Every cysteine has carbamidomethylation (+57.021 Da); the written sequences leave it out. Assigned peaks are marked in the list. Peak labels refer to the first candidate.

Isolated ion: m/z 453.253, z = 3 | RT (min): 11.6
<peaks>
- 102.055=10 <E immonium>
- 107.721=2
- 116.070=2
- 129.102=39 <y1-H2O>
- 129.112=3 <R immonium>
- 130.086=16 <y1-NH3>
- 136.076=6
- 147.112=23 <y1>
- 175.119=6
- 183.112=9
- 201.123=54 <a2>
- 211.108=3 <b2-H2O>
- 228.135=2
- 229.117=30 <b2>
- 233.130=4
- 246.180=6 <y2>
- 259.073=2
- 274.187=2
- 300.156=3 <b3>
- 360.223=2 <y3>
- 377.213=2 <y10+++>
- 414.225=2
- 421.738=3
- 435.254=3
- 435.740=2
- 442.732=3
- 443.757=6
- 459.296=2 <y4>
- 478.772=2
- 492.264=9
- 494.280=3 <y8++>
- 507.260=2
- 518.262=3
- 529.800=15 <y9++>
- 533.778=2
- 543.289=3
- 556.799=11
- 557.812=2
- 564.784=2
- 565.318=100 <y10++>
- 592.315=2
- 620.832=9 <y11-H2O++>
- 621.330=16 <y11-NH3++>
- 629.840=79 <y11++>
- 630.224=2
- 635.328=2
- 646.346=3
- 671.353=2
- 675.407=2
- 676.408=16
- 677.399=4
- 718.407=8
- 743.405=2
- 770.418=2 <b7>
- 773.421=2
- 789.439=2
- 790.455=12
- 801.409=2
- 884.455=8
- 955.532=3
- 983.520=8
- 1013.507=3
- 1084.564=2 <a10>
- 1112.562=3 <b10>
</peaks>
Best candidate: VEAAKRDEVNVK
Confidence: 99%
Competing matches: none close
Mods: none | Monoisotopic mass: 1356.7361 Da | Explained intensity: 71% | Bond coverage: 9 of 11 | Neutral mass: 1356.737 Da | Residues whose order the peaks leave open: K5-D7

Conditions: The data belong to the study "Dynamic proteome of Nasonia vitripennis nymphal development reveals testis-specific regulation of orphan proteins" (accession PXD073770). Species of origin: Nasonia vitripennis. Peptides were produced with trypsin as the protease. Tandem mass spectra were obtained on Q Exactive HF.